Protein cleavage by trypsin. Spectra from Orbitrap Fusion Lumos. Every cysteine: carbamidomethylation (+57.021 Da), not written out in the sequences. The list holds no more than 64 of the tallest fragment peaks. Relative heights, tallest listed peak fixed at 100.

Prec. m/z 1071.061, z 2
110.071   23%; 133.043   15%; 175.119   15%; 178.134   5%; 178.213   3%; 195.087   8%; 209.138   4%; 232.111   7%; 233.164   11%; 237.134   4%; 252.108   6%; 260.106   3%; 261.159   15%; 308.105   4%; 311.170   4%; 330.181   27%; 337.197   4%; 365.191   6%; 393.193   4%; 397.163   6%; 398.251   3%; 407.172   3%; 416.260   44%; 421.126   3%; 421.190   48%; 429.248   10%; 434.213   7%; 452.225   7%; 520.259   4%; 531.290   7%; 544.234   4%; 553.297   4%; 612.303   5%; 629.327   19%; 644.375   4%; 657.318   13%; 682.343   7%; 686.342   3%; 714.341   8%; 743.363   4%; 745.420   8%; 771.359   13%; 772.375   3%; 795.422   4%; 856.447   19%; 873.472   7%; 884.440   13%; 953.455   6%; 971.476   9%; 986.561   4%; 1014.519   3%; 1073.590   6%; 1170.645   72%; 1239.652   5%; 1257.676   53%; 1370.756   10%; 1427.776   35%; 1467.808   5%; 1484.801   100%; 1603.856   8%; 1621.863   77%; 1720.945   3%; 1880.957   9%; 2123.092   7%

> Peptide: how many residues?
It has 19 residues.

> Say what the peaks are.
y14 = 1484.801, y15 = 1621.863, y10 = 1170.645, y11 = 1257.676, b3 = 421.190, y3 = 416.260, y13 = 1427.776, H immonium = 110.071, a5 = 629.327, y7-NH3 = 856.447, C(cam) immonium = 133.043, y1 = 175.119, b2 = 261.159, b8 = 884.440, b5 = 657.318, b7 = 771.359, a2 = 233.164, y12 = 1370.756, y17 = 1880.957, b9 = 971.476, b6 = 714.341, y15-H2O = 1603.856, internal-HG = 195.087, y6 = 745.420, y4 = 531.290, y7 = 873.472, internal-CV-CO = 232.111, internal-HGGL = 365.191, internal-CVH = 397.163, y9 = 1073.590, b9-H2O = 953.455, internal-HGG = 252.108, a7 = 743.363, y5 = 644.375, y8 = 986.561, internal-FCVH = 544.234, internal-VH-CO = 209.138, internal-FC = 308.105, internal-VH = 237.134, b4 = 520.259, a3 = 393.193, y16 = 1720.945, y3-H2O = 398.251, a6 = 686.342, internal-CV = 260.106, internal-FCV = 407.172, y18(2+) = 1014.519

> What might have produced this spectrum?
IFCVHGGLSPSIQTLDQIR (almost certain)

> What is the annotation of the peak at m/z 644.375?
The ion y5 gives the peak at m/z 644.375; it corresponds to the last 5 residues (LDQIR), charge 1+.

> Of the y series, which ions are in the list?
y1, y3, y4, y5, y6, y7, y8, y9, y10, y11, y12, y13, y14, y15, y16, y17 and y18.

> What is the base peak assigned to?
The peak at m/z 1484.801 is y14: the last 14 residues (GGLSPSIQTLDQIR), charge 1+.

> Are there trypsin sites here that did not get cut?
Count: 0.